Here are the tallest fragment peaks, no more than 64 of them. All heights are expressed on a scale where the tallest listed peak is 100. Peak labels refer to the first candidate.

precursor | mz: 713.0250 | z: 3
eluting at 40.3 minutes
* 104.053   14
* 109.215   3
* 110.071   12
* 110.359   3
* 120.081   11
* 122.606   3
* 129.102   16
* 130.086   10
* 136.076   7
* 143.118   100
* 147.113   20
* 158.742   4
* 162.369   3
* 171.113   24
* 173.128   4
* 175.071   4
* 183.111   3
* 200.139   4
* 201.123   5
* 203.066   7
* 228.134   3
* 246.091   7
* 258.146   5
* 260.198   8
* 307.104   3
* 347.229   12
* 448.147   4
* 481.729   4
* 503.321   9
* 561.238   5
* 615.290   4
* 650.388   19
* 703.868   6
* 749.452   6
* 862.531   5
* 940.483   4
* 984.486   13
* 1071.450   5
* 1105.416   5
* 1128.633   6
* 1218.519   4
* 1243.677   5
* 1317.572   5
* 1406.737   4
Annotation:
ion	m/z
y1+	147.113
y2+	260.198
y3+	347.229
y5+	503.321
y6+	650.388
y7+	749.452
y8+	862.531
y10+	1128.633
y11+	1243.677
y12+	1406.737
y12++	703.868
y16++	940.483
b2+	171.113
b3+	258.146
y1-H2O+	129.102
y1-NH3+	130.086
a2+	143.118
LS-CO internal	173.128
SD-CO internal	175.071
LS-H2O internal	183.111
NL-CO internal	200.139
LS internal	201.123
SD internal	203.066
NL internal	228.134
MN internal	246.091
SDMN internal	448.147
imm M	104.053
imm H	110.071
imm F	120.081
imm Y	136.076
Putative peptide: GLSDMNLYDHELVFGVSLK
Match confidence: 99%
Also possible: n/a
Chemical formula: C96H149N23O30S | Matched intensity: 84% | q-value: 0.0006 | Neutral mass: 2136.053 Da | Cleavage: one end was not made by the enzyme | Stretches of unproven order: G1-L2, D4-L7, H10-E11, G15-V16

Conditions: Proteins were digested with trypsin. Fragmentation was carried out by HCD, with Orbitrap Exploris 240 as the instrument.